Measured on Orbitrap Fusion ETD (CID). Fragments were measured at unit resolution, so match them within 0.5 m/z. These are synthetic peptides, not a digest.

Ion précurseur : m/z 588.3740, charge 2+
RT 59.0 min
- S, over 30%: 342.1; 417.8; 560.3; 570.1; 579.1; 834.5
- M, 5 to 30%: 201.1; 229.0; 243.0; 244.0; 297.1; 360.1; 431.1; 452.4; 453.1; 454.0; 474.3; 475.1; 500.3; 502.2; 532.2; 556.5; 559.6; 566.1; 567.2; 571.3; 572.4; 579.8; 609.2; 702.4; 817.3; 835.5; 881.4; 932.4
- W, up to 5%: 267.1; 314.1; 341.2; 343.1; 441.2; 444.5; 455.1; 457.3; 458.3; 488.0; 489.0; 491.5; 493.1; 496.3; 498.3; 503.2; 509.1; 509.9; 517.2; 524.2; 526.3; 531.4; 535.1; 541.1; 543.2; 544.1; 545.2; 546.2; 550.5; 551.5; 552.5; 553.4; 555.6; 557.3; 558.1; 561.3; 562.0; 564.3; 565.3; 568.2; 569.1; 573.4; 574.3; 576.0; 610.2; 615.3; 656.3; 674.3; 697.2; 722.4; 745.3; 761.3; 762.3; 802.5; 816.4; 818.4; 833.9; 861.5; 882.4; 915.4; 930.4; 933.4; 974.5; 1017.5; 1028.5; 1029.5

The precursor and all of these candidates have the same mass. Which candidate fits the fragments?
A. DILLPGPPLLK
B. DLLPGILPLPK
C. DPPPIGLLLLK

Option: B; peptide: DLLPGILPLPK. Ion matches (b and y): 10 for A, 14 for B and 2 for C.

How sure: 0.98
Matched peaks:
201.1	a2
229.0	b2
244.0	y2
314.1	a3
342.1	b3
417.8	y8++
474.3	y9++
496.3	b5
567.2	y5
568.2	y5 isotope
579.1	precursor-H2O++
609.2	b6
610.2	b6 isotope
722.4	b7
817.3	y8-NH3
818.4	y8-NH3 isotope
834.5	y8
835.5	y8 isotope
932.4	b9
933.4	b9 isotope
1029.5	b10